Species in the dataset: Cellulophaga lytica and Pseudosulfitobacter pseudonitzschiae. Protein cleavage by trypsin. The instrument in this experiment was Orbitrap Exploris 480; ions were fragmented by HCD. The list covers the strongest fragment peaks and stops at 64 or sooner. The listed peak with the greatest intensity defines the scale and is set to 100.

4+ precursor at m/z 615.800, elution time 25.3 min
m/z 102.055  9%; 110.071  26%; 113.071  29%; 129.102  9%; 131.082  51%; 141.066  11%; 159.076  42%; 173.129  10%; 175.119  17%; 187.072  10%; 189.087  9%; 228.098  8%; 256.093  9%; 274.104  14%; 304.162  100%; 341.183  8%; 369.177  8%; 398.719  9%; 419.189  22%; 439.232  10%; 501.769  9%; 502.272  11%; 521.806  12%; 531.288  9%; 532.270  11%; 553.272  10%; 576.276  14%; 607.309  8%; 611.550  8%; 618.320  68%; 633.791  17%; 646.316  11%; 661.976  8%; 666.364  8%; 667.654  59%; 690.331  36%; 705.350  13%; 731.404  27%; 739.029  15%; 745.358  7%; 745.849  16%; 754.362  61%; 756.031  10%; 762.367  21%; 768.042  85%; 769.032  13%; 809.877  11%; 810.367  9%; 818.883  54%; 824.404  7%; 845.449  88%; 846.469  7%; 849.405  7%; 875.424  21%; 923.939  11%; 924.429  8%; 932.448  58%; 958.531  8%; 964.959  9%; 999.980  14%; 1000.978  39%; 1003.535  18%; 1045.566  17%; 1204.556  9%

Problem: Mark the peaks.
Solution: 304.162 (y2); 768.042 (y19 3+); 754.362 (y12 2+); 667.654 (y16 3+); 932.448 (y15 2+); 818.883 (y13 2+); 131.082 (a2); 159.076 (b2); 1000.978 (y16 2+); 690.331 (y11 2+); 110.071 (imm. H); 419.189 (y3); 875.424 (y14 2+); 175.119 (y1); 633.791 (y10 2+); 745.849 (y12-NH3 2+); 739.029 (y18 3+); 576.276 (y9 2+); 705.350 (y17 3+); 923.939 (y15-NH3 2+); 646.316 (y5); 141.066 (b2-H2O); 809.877 (y13-H2O 2+); 532.270 (y4); 439.232 (int(STIH)); 810.367 (y13-NH3 2+); 964.959 (b17 2+); 102.055 (imm. E); 189.087 (int(TS)); 228.098 (b3-H2O); 611.550 (parent-NH3 4+); 745.358 (y12-H2O 2+)

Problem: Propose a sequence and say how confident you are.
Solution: GTSTIHNIEQIDRGYENIDER
Estimated confidence: very strong, 99%

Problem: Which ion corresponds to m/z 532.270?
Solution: Assignment for m/z 532.270: y4, i.e. the last 4 residues (IDER), charge 1+.

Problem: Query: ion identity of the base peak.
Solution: m/z 304.162: y2, the last 2 residues (ER), charge 1+.

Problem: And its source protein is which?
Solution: UDP-N-acetylglucosamine 1-carboxyvinyltransferase (murA, F0REH6, Cellulophaga lytica), residues 404 to 424.